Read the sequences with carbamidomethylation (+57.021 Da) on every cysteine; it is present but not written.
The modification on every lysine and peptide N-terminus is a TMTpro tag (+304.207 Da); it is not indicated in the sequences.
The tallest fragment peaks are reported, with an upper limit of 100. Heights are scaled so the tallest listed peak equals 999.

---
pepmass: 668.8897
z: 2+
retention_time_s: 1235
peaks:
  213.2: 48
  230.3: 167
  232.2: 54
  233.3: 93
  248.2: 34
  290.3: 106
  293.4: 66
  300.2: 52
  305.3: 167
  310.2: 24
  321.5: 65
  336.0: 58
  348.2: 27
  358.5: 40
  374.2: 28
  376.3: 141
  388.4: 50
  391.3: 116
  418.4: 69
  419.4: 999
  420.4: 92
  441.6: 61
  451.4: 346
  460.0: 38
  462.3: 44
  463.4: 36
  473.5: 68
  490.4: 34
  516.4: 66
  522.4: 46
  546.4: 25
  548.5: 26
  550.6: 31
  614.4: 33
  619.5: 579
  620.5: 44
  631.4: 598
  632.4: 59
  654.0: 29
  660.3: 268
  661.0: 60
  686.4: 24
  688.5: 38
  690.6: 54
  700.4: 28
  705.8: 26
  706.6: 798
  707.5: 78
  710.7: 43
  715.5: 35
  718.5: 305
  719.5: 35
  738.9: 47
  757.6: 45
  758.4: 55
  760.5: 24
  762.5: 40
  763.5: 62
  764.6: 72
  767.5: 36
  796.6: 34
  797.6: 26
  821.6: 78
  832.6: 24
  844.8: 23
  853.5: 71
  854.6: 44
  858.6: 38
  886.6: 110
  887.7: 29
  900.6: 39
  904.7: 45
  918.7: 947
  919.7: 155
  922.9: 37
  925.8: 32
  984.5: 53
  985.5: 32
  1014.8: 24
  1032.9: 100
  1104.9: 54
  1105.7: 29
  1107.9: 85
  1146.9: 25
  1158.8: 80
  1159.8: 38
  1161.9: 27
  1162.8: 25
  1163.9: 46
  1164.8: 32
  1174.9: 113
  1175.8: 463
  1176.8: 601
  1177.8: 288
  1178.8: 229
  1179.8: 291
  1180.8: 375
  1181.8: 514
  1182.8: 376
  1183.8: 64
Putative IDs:
1) NPDSPAK - almost certain
Elemental formula: C46[13C]14H99N11[15N]4O18
Theoretical neutral mass: 1335.7644 Da
Error: +0.4 ppm
Matched intensity: 47%
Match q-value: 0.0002
Residues whose order the peaks leave open: none
Peak annotations: 419.4 (b1), 918.7 (y6), 706.6 (y4), 631.4 (b3), 619.5 (y3), 451.4 (y1), 718.5 (b4), 660.3 (precursor-H2O++), 919.7 (y6 isotope), 391.3 (a1), 886.6 (b6), 420.4 (b1 isotope), 707.5 (y4 isotope), 821.6 (y5), 516.4 (b2), 632.4 (b3 isotope), 522.4 (y2), 620.5 (y3 isotope), 900.6 (y6-H2O), 688.5 (y4-H2O), 719.5 (b4 isotope), 614.4 (b3-NH3), 887.7 (b6 isotope), 700.4 (b4-H2O)

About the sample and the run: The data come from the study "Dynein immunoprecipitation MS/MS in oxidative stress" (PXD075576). The sample was sourced from Homo sapiens. The proteins underwent trypsin digestion. Measured on Orbitrap Eclipse (HCD). Expect fragment mass errors of up to 0.5 m/z.